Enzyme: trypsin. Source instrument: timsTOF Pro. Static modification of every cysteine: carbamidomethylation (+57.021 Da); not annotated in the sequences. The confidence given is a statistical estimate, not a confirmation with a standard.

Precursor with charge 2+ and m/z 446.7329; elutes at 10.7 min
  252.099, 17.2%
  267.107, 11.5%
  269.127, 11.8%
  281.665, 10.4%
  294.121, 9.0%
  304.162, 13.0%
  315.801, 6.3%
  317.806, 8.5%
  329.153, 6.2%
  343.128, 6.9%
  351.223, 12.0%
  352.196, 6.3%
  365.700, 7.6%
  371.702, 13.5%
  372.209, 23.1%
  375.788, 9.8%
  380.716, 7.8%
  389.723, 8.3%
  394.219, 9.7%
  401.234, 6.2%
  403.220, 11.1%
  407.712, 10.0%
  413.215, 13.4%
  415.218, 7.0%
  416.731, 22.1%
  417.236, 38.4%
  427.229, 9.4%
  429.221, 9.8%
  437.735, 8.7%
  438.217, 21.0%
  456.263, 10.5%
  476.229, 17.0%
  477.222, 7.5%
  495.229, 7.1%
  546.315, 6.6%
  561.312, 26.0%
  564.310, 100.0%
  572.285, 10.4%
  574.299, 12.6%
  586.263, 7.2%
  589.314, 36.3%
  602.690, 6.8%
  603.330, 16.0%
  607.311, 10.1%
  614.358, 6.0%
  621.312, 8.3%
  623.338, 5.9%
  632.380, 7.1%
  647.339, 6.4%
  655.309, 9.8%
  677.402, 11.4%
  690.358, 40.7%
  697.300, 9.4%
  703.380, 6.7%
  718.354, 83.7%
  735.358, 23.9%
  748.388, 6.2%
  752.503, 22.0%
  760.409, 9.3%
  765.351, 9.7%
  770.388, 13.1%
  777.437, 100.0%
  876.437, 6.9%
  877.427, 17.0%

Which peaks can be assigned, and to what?
304.162 -> y2, 564.310 -> y4, 777.437 -> y6, 329.153 -> b3, 476.229 -> b4, 589.314 -> b5, 718.354 -> b6, 703.380 -> y5-NH3, 352.196 -> y5-NH3 2+, 760.409 -> y6-NH3, 380.716 -> y6-NH3 2+, 572.285 -> b5-NH3, 561.312 -> a5, 690.358 -> a6, 437.735 -> p-H2O 2+, 438.217 -> p-NH3 2+

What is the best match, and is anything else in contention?
1. DGRFIER (confidence 0.90)